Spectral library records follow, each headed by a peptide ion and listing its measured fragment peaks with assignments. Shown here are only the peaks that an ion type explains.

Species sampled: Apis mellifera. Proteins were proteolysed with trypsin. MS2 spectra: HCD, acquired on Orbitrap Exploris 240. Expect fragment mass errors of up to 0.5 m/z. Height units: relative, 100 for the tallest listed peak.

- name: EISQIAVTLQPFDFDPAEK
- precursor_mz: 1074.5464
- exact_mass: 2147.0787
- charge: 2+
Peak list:
147.22 [5] y1
215.17 [27] a2
225.10 [7] b2-H2O
243.16 [17] b2
258.17 [6] y2-H2O
276.20 [10] y2
312.26 [11] b3-H2O
329.16 [15] y3-H2O
347.28 [14] y3
440.24 [17] b4-H2O
444.29 [100] y4
445.23 [21] y4 iso1
458.28 [16] b4
553.33 [10] b5-H2O
559.27 [9] y5
571.41 [10] b5
706.45 [12] y6
1176.55 [10] y10-NH3
1407.79 [7] y12
1577.90 [5] y14
END
Confidence: confident

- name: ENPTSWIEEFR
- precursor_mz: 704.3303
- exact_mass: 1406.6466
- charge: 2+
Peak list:
120.18 [63] immonium F
157.13 [18] y1-H2O
159.24 [40] immonium W
175.24 [43] y1
216.15 [30] a2
226.15 [51] b2-H2O
244.18 [38] b2
322.25 [64] y2
324.19 [17] b3-NH3
424.31 [17] b4-H2O
451.28 [28] y3
580.38 [57] y4
693.44 [72] y5
694.43 [27] y5 iso1
879.53 [75] y6
880.53 [32] y6 iso1
966.59 [100] y7
967.56 [60] y7 iso1
1067.65 [56] y8
1068.63 [31] y8 iso1
1164.65 [77] y9
1165.71 [48] y9 iso1
END
Confidence: confident

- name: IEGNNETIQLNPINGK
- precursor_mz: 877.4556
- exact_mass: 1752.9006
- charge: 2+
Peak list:
147.22 [40] y1
204.26 [41] y2
215.22 [30] a2
243.16 [44] b2
300.24 [16] b3
301.19 [27] y3-NH3
318.24 [57] y3
396.28 [15] b4-H2O
431.27 [13] y4
510.32 [21] b5-H2O
511.28 [27] b5-NH3
528.38 [100] y5 or b5
642.47 [30] y6
755.42 [16] y7
866.58 [14] y8-NH3
996.73 [12] y9
END
Confidence: confident

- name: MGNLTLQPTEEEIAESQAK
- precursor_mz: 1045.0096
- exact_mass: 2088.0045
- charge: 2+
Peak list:
189.11 [15] b2
200.24 [20] y2-H2O
218.22 [13] y2
285.25 [15] b3-H2O
303.21 [100] b3
328.24 [23] y3-H2O
388.25 [27] a4
416.26 [23] b4
433.32 [46] y4
434.29 [17] y4 iso1
499.24 [32] b5-H2O
500.21 [32] b5-NH3
517.28 [20] b5
562.41 [29] y5
567.37 [14] y10²⁺
612.38 [21] b6-H2O
633.37 [44] y6
746.49 [20] y7
875.51 [14] y8
1004.53 [16] y9
1331.74 [57] y12
END
Confidence: confident

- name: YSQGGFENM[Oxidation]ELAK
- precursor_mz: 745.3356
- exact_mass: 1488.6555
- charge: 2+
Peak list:
129.21 [57] y1-H2O
147.23 [100] y1
218.25 [74] y2
223.15 [77] a2
251.13 [44] b2
331.31 [41] y3
361.19 [35] b3-H2O
460.32 [39] y4
721.43 [35] y6
850.50 [37] y7
1111.59 [47] y10
1112.61 [27] y10 iso1
END
Confidence: confident